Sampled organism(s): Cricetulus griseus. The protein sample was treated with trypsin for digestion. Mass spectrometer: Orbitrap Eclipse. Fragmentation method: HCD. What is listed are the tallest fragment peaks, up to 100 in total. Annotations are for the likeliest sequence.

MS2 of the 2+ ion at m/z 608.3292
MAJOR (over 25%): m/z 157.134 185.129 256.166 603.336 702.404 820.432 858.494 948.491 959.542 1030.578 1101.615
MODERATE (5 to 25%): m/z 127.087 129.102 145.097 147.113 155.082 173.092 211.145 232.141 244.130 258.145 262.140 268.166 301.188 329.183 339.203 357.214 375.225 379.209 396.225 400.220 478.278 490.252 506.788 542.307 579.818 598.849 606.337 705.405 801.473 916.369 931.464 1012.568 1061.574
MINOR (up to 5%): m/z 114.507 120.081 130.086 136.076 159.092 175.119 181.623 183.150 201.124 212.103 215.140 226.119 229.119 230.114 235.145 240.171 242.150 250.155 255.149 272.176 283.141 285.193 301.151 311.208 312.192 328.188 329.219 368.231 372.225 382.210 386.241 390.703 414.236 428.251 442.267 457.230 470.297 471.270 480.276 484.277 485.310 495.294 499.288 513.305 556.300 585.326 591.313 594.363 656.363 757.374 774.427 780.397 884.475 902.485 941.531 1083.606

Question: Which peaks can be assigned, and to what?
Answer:
175.119,y1 +R
232.141,y2 +G
379.209,y3 +F
478.278,y4 +V
606.337,y5 +Q
705.405,y6 +V
820.432,y7 +S[Formyl]
948.491,y8 +Q
1061.574,y9 +L
579.818,y10++ +P
155.082,b2 +GP
268.166,b3 +L
396.225,b4 +Q
931.464,y8-NH3
250.155,b3-H2O
127.087,a2
240.171,a3
368.231,a4
120.081,F immonium

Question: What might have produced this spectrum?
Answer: GPLQS[Formyl]VQVFGR (prob. 0.90)

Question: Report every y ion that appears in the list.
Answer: y1, y2, y3, y4, y5, y6, y7, y8, y9 and y10.

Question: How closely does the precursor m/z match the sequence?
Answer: The mass error is +2.5 ppm, as the calculated m/z is 608.3277.